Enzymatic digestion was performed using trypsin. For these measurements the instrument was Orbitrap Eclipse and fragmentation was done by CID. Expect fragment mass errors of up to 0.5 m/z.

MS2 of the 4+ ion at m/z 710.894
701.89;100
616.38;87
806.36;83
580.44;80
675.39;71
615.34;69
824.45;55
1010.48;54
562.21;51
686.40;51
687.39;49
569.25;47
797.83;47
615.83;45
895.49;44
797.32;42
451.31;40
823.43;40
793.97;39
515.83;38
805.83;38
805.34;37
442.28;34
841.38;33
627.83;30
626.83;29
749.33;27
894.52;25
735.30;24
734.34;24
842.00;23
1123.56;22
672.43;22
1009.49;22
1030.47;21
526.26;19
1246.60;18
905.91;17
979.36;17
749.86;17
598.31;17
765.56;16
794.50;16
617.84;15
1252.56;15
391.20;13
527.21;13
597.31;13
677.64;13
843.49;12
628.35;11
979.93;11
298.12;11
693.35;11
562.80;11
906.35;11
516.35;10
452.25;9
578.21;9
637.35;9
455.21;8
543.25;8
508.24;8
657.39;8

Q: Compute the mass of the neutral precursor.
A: Taking the proton mass 1.00728 off the m/z and then multiplying by 4 gives 2839.547 Da.

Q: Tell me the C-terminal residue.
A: Lysine, i.e. K.

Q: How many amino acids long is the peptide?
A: 18 residues long.

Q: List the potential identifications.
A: (tmtpro)-M(ox)SDDTLTAVGDAIAEFK(tmtpro)K(tmtpro)
Probability: 0.99

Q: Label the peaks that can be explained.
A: 442.28 y2++ | 451.31 y1+ | 515.83 y3++ | 562.80 y10+++ | 627.83 b9++ | 672.43 y6++ | 749.33 b12++ | 765.56 y8++ | 793.97 y9++ | 797.32 y17+++ or b13-H2O++ | 806.36 b13++ | 841.38 b14++ | 843.49 y10++ | 905.91 b15++ | 979.36 b16++ | 1030.47 y3+

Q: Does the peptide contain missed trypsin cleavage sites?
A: Cleavage did not occur after K17; the total is 1.

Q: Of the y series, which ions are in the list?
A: y1, y2, y3, y6, y8, y9 and y10.

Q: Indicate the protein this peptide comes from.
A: ATP synthase subunit alpha (atpA, A0A291QG55), residues 493 to 510.

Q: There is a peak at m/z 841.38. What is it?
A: m/z: 841.38 | Ion: b14++ | Description: the first 14 residues (MSDDTLTAVGDAIA), charge 2+